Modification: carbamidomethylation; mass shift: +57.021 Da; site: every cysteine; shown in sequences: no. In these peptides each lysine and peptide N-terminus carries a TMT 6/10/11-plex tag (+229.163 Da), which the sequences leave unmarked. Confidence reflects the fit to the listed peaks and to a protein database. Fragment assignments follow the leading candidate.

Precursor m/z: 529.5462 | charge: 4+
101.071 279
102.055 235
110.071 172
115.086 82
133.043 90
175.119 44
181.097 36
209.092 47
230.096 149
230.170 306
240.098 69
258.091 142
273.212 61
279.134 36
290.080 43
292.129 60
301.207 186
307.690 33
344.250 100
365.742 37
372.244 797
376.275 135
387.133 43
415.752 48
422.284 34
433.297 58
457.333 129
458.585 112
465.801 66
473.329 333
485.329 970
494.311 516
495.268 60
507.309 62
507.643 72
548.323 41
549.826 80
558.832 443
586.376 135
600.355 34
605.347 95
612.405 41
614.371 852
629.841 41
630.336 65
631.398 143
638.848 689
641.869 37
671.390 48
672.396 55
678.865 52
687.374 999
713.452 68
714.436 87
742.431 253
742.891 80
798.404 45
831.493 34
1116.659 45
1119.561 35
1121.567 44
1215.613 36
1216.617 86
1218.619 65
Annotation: 101.07 -> immonium Q, 102.06 -> immonium E, 133.04 -> immonium C(cam), 230.10 -> int PC-CO, 230.17 -> cleaved tag, 258.09 -> int PC, 273.21 -> a1, 290.08 -> int CE, 301.21 -> b1, 344.25 -> a2, 365.74 -> y4^2, 372.24 -> b2, 376.28 -> y1, 387.13 -> int PCE, 422.28 -> y5^2, 457.33 -> a3, 458.59 -> y10^3, 465.80 -> y6^2, 473.33 -> y2, 485.33 -> b3, 494.31 -> y7^2, 549.83 -> y8-H2O^2, 558.83 -> y8^2, 586.38 -> a4, 612.41 -> y3-NH3, 614.37 -> b4, 629.84 -> y9-H2O^2, 630.34 -> y9-NH3^2, 638.85 -> y9^2, 678.87 -> y10-NH3^2, 687.37 -> y10^2, 713.45 -> y4-NH3, 714.44 -> a5, 742.43 -> b5, 742.89 -> y11-NH3^2, 1116.66 -> y8
Top hit: AALEQPCEGSLTRPK - confident, 99%
Calculated monoisotopic mass: 2114.1560 Da | Mass error: -0.1 ppm | Explained intensity: 84% | Backbone bonds with an ion: 13 of 14 | Protein: Complexin-2 (Cplx2, P84087)

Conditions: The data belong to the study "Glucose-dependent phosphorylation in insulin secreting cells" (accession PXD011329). The sample derives from Rattus norvegicus. Sample conditions: strain: INS-1E; material: cell lysate; medium: Krebs-Ringer bicarbonate HEPES buffer; multiplexed conditions: high glucose 16.7 mM and low glucose 2.5 mM at 5, 30 and 60 min. Digest: trypsin. Mass spectrometer: LTQ Orbitrap Elite.